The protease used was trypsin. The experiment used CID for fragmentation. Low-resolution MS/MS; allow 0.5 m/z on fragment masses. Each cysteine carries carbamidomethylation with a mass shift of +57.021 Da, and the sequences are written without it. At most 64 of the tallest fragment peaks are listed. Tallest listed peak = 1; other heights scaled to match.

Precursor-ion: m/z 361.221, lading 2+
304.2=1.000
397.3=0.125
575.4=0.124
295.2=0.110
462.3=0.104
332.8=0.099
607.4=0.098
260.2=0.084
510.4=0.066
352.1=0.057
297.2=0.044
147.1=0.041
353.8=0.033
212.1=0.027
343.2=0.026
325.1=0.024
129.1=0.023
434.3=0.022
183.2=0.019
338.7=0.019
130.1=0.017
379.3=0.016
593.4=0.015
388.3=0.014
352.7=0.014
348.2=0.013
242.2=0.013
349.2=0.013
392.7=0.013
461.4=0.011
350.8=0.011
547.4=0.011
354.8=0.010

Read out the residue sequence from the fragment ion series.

Precursor at m/z 361.221 and 2+, hence neutral mass 720.427 Da.

y series, read from the C-terminus, starting from water plus a proton (19.018):
y1 147.1: +128.1 = K/Q
y2 260.2: +113.1 = L/I
y3 397.3: +137.1 = H
y4 510.4: +113.1 = L/I
y5 607.4: +97.0 = P
Going from the last y ion to the whole peptide (MH+): 114.0 = tentatively N, or G + G

b-ion series, N-terminus onward, starting at 1.007 (a proton):
b 212.1: +211.1 = a gap consistent with N + P
b 325.1: +113.0 = L/I
b 462.3: +137.2 = H
b 575.4: +113.1 = L/I
From the last b ion to the whole peptide (MH+ - H2O): 128.0 = K/Q

The steps fix <114.0>PLHL(K/Q), where a mass stands for residues that they leave open. Read L as L or I.

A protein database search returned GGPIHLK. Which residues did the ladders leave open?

GG accounts for the 114.0 gap (calc. 114.043).
Its calculated mass is 720.428 Da, and the precursor gives 720.427.

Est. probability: 0.99
Assigned peaks: y1-H2O (129.1); y1 (147.1); b3 (212.1); y2 (260.2); a4 (297.2); y5²⁺ (304.2); b4 (325.1); y6²⁺ (332.8); y3 (397.3); a5 (434.3); b5 (462.3); y4 (510.4); b6 (575.4); y5 (607.4)